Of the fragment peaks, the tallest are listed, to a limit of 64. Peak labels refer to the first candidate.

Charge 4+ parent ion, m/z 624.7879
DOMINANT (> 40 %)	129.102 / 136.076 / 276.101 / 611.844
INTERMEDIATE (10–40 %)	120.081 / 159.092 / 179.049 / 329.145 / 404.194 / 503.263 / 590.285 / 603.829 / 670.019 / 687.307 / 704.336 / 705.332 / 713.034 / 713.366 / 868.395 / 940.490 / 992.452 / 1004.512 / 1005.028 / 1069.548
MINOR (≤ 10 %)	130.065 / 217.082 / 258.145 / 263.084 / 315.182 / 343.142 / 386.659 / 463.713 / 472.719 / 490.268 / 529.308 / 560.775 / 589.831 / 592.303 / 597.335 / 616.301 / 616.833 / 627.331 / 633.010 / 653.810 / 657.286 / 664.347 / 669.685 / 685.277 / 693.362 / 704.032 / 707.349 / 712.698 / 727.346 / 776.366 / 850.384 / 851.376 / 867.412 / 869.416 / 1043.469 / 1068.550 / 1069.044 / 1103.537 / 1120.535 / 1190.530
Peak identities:
179.049 → y1
276.101 → y2
404.194 → y3
503.263 → y4
705.332 → y6
776.366 → y7
992.452 → y9
1120.535 → y10
560.775 → y10++
653.810 → y11++
727.346 → y12++
1103.537 → y19++
685.277 → b5
343.142 → b5++
386.659 → b6++
1043.469 → b9
1190.530 → b10
687.307 → y6-H2O
263.084 → a2
657.286 → a5
120.081 → F immonium
159.092 → W immonium
Match: C[Pyro-carbamidomethyl]FKEHSSLAFWKTDASDVKPC[Carbamidomethyl] 70%
Neutral mass: 2495.122 Da

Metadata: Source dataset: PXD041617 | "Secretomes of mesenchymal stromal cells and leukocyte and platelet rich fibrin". The biological source of the sample is Homo sapiens. Peptides were generated by digestion with trypsin. Acquired on LTQ Orbitrap Elite with HCD.